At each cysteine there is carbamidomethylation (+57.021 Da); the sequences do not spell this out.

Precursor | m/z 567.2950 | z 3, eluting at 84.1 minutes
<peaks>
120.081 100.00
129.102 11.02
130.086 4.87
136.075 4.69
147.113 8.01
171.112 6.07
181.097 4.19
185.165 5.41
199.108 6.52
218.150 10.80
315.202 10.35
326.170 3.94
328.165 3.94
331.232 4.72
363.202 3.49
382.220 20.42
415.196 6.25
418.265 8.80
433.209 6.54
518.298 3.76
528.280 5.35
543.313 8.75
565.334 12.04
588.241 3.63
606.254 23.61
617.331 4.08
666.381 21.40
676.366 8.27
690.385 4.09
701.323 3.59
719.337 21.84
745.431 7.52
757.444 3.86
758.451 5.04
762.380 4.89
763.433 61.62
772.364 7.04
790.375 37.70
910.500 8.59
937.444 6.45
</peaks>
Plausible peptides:
- KSSMGDLAFPTFSLAK: 99%
Mods: none; Chemical formula: C77H122N18O23S; Monoisotopic mass: 1698.8651 Da; Intensity explained: 81%; Organism: Streptococcus mutans; Observed mass: 1698.863 Da; Order taken from the database: K1-D6
Fragment assignments: [(120.08, "F immonium"), (129.10, "y1-H2O"), (130.09, "y1-NH3"), (147.11, "y1"), (199.11, "b2-NH3"), (218.15, "y2"), (331.23, "y3"), (382.22, "y7^2"), (418.27, "y4"), (433.21, "internal PTFS"), (565.33, "y5"), (588.24, "b6-H2O"), (606.25, "b6"), (617.33, "internal PTFSLA"), (666.38, "y6"), (701.32, "b7-H2O"), (719.34, "b7"), (762.38, "a8"), (763.43, "y7"), (772.36, "b8-H2O"), (790.38, "b8"), (910.50, "y8"), (937.44, "b9")]

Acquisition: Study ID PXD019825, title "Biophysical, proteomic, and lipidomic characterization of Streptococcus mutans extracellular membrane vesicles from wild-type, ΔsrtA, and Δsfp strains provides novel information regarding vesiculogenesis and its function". The sample originates from Streptococcus mutans serotype C. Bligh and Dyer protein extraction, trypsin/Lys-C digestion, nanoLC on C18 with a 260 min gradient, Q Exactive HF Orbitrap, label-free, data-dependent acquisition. Conditions of this sample: material: cytoplasmic membrane; medium: Terleckyj defined medium; genotype: srtA deletion. Digestion: trypsin. Spectra were acquired on Q Exactive HF.